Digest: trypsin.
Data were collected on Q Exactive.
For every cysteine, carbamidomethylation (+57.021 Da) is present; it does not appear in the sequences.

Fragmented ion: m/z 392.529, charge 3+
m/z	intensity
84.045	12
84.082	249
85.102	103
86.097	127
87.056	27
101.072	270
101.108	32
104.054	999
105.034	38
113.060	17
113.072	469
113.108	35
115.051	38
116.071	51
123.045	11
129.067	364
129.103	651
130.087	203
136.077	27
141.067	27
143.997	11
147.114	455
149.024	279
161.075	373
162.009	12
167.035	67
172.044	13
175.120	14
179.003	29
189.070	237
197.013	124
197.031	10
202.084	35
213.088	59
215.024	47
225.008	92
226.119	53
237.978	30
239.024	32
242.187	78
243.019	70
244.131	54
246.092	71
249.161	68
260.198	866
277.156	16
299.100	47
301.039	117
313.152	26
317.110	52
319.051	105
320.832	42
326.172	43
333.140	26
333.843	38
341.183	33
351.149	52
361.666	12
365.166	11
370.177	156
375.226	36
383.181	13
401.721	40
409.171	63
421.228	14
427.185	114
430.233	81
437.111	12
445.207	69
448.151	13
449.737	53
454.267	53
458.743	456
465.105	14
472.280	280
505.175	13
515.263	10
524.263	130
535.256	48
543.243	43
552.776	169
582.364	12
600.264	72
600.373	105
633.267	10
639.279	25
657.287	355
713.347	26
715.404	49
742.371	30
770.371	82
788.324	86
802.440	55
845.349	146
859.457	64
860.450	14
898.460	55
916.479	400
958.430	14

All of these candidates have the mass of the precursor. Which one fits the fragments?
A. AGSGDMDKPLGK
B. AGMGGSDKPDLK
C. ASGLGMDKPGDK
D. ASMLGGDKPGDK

B, i.e. AGMGGSDKPDLK. Matched b and y ions: 4 for A, 15 for B, 2 for C and 2 for D.

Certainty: 99%
Assigned peaks: imm K-NH3 = 84.082, imm L/I = 86.097, GG-CO internal = 87.056, a2 = 101.072, imm K = 101.108, imm M = 104.054, GG internal = 115.051, b2 = 129.067, y1-H2O = 129.103, y1-NH3 = 130.087, y1 = 147.114, GM-CO internal = 161.075, GM internal = 189.070, GGS internal = 202.084, PD internal = 213.088, y2-H2O = 242.187, DK internal = 244.131, GMG internal = 246.092, y2 = 260.198, GGSD internal = 317.110, PDL internal = 326.172, DKP internal = 341.183, y3 = 375.226, y7²⁺ = 401.721, y8-H2O²⁺ = 421.228, y8²⁺ = 430.233, y9-H2O²⁺ = 449.737, y4-H2O = 454.267, y9²⁺ = 458.743, y4 = 472.280, y10-H2O²⁺ = 515.263, y10²⁺ = 524.263, y11²⁺ = 552.776, y5-H2O = 582.364, y5 = 600.373, y6 = 715.404, y7 = 802.440, y8 = 859.457, y9-H2O = 898.460, y9 = 916.479